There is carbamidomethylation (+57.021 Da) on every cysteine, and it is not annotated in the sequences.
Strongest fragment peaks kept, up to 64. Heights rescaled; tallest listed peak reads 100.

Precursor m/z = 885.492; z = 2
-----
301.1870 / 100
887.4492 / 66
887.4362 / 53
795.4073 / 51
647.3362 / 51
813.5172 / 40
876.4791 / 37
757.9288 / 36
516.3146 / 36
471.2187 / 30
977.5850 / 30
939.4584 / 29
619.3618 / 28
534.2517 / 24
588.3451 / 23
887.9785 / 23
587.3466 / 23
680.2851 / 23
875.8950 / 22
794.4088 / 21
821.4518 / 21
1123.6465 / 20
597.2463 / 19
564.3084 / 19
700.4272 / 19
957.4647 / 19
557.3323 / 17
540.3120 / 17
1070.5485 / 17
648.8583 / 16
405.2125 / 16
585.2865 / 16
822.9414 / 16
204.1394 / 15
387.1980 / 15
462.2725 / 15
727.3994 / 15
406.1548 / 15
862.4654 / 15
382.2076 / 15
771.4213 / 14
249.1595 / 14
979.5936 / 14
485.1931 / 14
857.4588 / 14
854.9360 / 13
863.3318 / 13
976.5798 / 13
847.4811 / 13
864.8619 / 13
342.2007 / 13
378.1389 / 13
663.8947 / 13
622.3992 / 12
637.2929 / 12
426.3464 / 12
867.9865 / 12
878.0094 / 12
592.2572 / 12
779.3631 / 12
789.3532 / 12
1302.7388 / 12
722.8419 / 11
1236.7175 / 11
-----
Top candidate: KEFELFYLLASKPGK
Confidence: 99%
Alternatives: none in contention
Modified residues: none
Elemental formula: C86H132N18O22
Backbone bonds with an ion: 10 of 14
Observed mass: 1768.969 Da
Stretches of unproven order: E2-F3, S11-K12, P13-K15
Labelled peaks:
301.1870	y_3
387.1980	b_3-H2O
405.2125	b_3
516.3146	y_5
534.2517	b_4
587.3466	y_6
647.3362	b_5
700.4272	y_7
794.4088	b_6
813.5172	y_8
821.4518	y_14^2
876.4791	prec-H2O^2
939.4584	b_7-H2O
957.4647	b_7
976.5798	y_9
1070.5485	b_8
1123.6465	y_10
1236.7175	y_11

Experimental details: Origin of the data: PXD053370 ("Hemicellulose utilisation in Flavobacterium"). The sample comes from Flavobacterium sp. F52. Sample details: material: whole cells; medium: minimal A medium with glucose. Cleaved with trypsin. Run on Orbitrap Fusion.